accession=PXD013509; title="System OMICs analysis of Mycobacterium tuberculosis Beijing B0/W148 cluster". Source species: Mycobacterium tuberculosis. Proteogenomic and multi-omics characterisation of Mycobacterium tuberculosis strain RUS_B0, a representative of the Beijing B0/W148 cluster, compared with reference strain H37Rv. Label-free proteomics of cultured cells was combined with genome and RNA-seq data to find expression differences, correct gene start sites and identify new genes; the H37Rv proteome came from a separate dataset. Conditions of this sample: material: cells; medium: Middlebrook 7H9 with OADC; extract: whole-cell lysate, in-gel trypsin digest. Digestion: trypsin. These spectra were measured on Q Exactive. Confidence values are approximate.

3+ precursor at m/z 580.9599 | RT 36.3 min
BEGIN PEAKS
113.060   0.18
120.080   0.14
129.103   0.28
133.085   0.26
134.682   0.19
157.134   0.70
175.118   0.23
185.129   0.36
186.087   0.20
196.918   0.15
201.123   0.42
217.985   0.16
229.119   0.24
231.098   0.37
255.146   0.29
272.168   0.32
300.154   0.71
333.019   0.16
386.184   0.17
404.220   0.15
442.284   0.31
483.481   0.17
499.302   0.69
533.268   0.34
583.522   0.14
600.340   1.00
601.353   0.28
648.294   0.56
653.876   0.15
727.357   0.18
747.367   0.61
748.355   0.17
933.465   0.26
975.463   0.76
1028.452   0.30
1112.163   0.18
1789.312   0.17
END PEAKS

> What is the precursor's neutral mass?
1739.858 Da = 3 × (m/z − 1.00728).

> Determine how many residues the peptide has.
17 amino acid residues.

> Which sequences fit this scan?
TFHQGGVGEDITGGLPR
Match probability: 0.99

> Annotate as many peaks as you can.
120.080  F immonium
175.118  y(1)
255.146  y(2)-NH3
272.168  y(2)
386.184  b(3)
442.284  y(4)
499.302  y(5)
600.340  y(6)
727.357  b(7)
1028.452  b(10)

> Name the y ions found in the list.
y1, y2, y4, y5 and y6.

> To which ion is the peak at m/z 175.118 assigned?
The peak at m/z 175.118 is assigned to y(1), which represents the last residue (R), charge 1+.